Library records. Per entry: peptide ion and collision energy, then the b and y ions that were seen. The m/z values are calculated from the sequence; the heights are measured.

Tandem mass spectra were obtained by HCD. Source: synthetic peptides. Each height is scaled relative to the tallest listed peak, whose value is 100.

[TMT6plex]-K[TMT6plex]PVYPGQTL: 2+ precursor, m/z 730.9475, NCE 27
(132.102 1) = y1
(233.150 12) = y2
(361.208 3) = y3
(473.810 46) = b4(2+)
(515.282 87) = y5
(522.336 7) = b5(2+)
(550.847 10) = b6(2+)
(587.428 48) = b1
(614.876 100) = b7(2+)
(665.400 90) = b8(2+)
(678.346 15) = y6
(783.549 19) = b3
(874.467 13) = y8
(946.613 63) = b4
(1100.687 4) = b6
(1228.745 5) = b7

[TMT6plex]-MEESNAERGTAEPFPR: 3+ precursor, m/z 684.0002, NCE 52
(175.119 90) = y1
(210.124 8) = y3(2+)
(272.172 77) = y2
(361.211 65) = b1
(419.240 10) = y3
(490.253 77) = b2
(515.775 2) = y9(2+)
(516.293 100) = y4
(588.779 4) = b8(2+)
(619.296 56) = b3
(645.336 4) = y5
(667.814 6) = b10(2+)
(706.328 29) = b4
(716.373 8) = y6
(817.420 6) = y7
(820.371 33) = b5
(845.395 2) = y15(2+)
(874.442 8) = y8
(891.408 12) = b6
(1020.451 6) = b7

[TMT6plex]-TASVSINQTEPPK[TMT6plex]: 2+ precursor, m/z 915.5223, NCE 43
(331.218 32) = b1
(376.276 100) = y1
(402.255 35) = b2
(473.328 69) = y2
(489.287 68) = b3
(570.381 81) = y3
(588.355 38) = b4
(675.387 55) = b5
(699.424 3) = y4
(788.472 13) = b6
(800.472 2) = y5
(902.514 14) = b7
(928.530 1) = y6
(1030.573 6) = b8
(1131.621 3) = b9
(1260.663 3) = b10

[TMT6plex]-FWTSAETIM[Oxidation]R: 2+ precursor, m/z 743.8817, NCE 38
(175.119 80) = y1
(322.154 2) = y2
(377.239 100) = b1
(412.203 29) = y7(2+)
(536.286 3) = y4
(563.318 35) = b2
(664.366 34) = b3
(736.366 15) = y6
(751.398 29) = b4
(822.435 34) = b5
(951.477 45) = b6
(1052.525 32) = b7
(1110.525 4) = y9
(1165.609 6) = b8
(1312.645 5) = b9

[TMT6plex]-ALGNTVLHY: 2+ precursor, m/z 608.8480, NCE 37
(301.207 10) = b1
(319.140 55) = y2
(414.291 10) = b2
(432.224 6) = y3
(471.313 8) = b3
(518.311 3) = b8(2+)
(585.356 27) = b4
(686.403 100) = b5
(785.472 98) = b6
(898.556 66) = b7

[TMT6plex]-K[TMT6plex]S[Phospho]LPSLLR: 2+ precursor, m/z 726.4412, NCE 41
(175.119 100) = y1
(288.203 10) = y2
(401.287 7) = y3
(488.319 4) = y4
(585.372 34) = y5
(587.428 23) = b1
(639.385 1) = b7(2+)
(698.456 18) = y6

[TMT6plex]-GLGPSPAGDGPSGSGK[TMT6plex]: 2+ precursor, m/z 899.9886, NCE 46
(287.192 100) = b1
(376.276 18) = y1
(400.276 52) = b2
(433.297 25) = y2
(457.297 64) = b3
(520.329 16) = y3
(554.350 7) = b4
(577.351 24) = y4
(579.801 1) = y11(2+)
(641.382 26) = b5
(664.383 9) = y5
(761.435 19) = y6
(809.472 7) = b7
(818.457 50) = y7
(866.493 4) = b8
(933.484 5) = y8
(981.520 14) = b9
(990.505 10) = y9
(1038.542 3) = b10
(1061.542 3) = y10
(1158.595 6) = y11